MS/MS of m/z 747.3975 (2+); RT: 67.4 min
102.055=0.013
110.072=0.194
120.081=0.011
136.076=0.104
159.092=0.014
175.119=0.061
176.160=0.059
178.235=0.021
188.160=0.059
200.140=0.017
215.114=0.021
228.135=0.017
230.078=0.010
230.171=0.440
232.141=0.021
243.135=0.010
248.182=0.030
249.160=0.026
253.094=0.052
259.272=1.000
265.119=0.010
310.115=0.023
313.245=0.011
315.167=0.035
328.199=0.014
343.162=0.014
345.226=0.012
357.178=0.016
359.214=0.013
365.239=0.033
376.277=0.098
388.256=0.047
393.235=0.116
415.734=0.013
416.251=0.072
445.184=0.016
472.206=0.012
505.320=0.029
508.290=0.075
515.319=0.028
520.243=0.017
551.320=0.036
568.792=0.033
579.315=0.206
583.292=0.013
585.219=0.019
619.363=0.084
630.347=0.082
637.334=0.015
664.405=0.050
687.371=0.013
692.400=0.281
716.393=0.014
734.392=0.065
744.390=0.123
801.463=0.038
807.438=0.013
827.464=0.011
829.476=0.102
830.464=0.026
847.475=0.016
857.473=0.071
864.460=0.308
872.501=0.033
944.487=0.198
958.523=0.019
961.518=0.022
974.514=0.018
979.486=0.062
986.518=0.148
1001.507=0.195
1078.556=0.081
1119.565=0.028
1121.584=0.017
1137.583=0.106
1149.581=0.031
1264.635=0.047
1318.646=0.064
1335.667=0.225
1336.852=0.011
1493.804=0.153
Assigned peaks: y1 +R 175.119; y2 +G 232.141; y3 +I 345.226; y4 +Y 508.290; y5 +E 637.334; y7 +GI 807.438; y8 +G 864.460; y9 +N[Deamidated] 979.486; y10 +V 1078.556; b1 +[TMT6plex]-W 416.251; b2 +V 515.319; b3 +N[Deamidated] 630.347; b4 +G 687.371; b5 +G 744.390; b6 +I 857.473; b7 +E 986.518; b8 +Y 1149.581; y2-NH3 215.114; y3-NH3 328.199; a1 388.256; a5 716.393; a6 829.476; a7 958.523; a8 1121.584; parent 1493.804; internal GGI 228.135; internal N[Deamidated]GG 230.078; internal N[Deamidated]GGI 343.162; internal GGIE 357.178; E immonium 102.055; Y immonium 136.076; W immonium 159.092; tag ion 230.171
Candidate: [TMT6plex]-WVN[Deamidated]GGIEYIGR (confident, 99%)
PTMs: a TMT 6/10/11-plex tag on the N-terminus and deamidation on N3
Chemical formula: C66[13C]4H105N16[15N]O19
Theoretical neutral mass: 1492.7877 Da
Share of listed intensity explained: 37%
Bonds covered: 10 of 10
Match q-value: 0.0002
Observed mass: 1492.780 Da

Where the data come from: Organism of origin: Bacillus subtilis PY79. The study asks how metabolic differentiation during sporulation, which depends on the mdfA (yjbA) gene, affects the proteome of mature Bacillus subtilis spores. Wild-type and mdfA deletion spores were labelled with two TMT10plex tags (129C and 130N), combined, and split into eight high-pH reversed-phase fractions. Experimental condition: strain: PY79; material: mature spores; extract: high pH reversed-phase peptide fraction; fraction: 4. Protein digestion was performed with trypsin. Spectrometer: Orbitrap Fusion.